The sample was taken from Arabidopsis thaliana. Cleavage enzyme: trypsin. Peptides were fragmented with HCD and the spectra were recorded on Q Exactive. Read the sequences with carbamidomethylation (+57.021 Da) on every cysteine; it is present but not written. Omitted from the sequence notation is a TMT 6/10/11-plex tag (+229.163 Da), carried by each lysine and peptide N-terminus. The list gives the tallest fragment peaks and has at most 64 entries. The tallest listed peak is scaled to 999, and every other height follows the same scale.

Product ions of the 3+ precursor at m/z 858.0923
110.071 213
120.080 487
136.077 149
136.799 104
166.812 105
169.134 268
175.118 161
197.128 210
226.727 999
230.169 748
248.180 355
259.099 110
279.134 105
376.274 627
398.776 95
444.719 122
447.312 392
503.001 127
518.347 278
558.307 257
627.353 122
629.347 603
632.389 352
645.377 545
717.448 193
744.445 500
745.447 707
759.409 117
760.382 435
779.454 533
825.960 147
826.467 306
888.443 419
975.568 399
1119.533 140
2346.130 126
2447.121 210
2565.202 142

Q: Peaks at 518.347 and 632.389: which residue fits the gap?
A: gap=114.042; residue=asparagine (N); residue mass=114.043

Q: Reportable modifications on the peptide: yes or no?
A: Negative.

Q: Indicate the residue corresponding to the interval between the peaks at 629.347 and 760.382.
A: For a gap of 131.035, the match is methionine (M), with residue mass 131.040.

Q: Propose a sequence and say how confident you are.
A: AQEAMQSSGFDSEPVFNAAK
Estimated confidence: 99%
Other candidates: none

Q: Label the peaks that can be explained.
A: immonium F at 120.080 | internal PV-CO at 169.134 | internal PV at 197.128 | whole tag at 230.169 | y1 at 376.274 | y2 at 447.312 | y3 at 518.347 | b3 at 558.307 | b4 at 629.347 | y4 at 632.389 | b5 at 760.382 | y5 at 779.454 | b6 at 888.443 | y7 at 975.568 | b9 at 1119.533

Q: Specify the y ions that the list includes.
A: y1, y2, y3, y4, y5 and y7.

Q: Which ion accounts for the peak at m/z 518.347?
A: m/z 518.347 is due to y3, that is, the last 3 residues (AAK), charge 1+.

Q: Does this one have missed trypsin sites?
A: Missed cleavages: none.